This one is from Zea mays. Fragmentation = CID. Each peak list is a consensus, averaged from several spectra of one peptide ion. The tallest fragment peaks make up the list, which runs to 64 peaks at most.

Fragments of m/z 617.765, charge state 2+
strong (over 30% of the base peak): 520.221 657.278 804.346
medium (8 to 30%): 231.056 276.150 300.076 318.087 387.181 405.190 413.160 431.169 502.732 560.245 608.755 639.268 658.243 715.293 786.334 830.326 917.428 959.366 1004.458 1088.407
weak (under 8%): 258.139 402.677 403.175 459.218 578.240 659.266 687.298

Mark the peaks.
b(2) 231.056; y(2)-H2O 258.139; y(2) 276.150; b(3)-H2O 300.076; b(3) 318.087; y(3)-H2O 387.181; y(6)++ 402.677; a(4) 403.175; y(3) 405.190; b(4)-H2O 413.160; b(4) 431.169; y(7)++ 459.218; y(8)++ 502.732; y(4) 520.221; y(9)++ 560.245; b(5) 578.240; p-H2O++ 608.755; y(5)-H2O 639.268; y(5) 657.278; a(6) 687.298; b(6) 715.293; y(6)-H2O 786.334; y(6) 804.346; b(7) 830.326; y(7) 917.428; b(8) 959.366; y(8) 1004.458; b(9) 1088.407

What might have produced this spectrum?
#1 DDSIFHN[+0.9840]EEK	very strong

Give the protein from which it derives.
Fructokinase-2 (FRK2, Q6XZ78), residues 287 to 296.

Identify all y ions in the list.
y2, y3, y4, y5, y6, y7, y8 and y9.

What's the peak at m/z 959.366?
The ion b(8) accounts for m/z 959.366: the first 8 residues (DDSIFHNE), charge 1+.